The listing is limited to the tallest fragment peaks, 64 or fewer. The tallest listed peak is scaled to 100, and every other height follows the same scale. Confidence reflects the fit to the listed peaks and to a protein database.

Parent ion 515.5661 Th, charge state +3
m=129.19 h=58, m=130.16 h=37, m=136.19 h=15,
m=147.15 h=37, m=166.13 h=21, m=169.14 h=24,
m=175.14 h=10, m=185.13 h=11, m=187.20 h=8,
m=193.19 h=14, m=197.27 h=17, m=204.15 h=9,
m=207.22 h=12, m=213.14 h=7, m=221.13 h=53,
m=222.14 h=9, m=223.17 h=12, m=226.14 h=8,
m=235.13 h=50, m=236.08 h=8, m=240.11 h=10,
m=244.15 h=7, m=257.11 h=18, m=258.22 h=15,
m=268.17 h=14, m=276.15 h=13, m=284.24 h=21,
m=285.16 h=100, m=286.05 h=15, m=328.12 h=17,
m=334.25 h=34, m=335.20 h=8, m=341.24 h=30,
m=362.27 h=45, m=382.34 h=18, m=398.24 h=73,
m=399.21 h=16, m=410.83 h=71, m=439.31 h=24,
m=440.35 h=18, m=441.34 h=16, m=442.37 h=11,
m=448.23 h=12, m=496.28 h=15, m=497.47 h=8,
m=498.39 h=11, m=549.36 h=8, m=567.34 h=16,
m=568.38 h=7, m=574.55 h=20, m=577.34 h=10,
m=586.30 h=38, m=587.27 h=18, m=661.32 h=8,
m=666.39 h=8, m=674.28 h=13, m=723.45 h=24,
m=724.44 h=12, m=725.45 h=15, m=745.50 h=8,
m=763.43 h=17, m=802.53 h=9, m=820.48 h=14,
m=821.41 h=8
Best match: M(ox)HIPDDPHFYEK
Confidence in the match: highly likely, 95%
Not ruled out: none found
Chemical formula: C70H97N17O21S | Theoretical neutral mass: 1543.6766 Da | Mass error: -0.1 ppm | Explained intensity: 46%
Fragment matches: y1-H2O at 129.19 | Y immonium at 136.19 | y1 at 147.15 | a2 at 257.11 | y2 at 276.15 | b2 at 285.16 | y5++ at 362.27 | b3 at 398.24 | b3 isotope at 399.21 | y6++ at 410.83 | y3 at 439.31 | y9++ at 574.55 | y4 at 586.30 | y4 isotope at 587.27 | y5 at 723.45 | y5 isotope at 724.44 | y6 at 820.48 | y6 isotope at 821.41

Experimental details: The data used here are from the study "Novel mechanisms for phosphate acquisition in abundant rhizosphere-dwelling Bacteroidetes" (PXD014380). The sample under study is from Flavobacterium sp. 316. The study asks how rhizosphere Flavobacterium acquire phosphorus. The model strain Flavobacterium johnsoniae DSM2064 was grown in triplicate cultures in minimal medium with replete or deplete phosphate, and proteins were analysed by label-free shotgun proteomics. Recorded for this sample: strain: DSM2064 (UW101); treatment: phosphate replete; dose: 1.4 mM KH2PO4; medium: Minimal A medium with glucose. Digestion: trypsin. Recorded on Orbitrap Fusion ETD. Fragment tolerance: 0.5 m/z.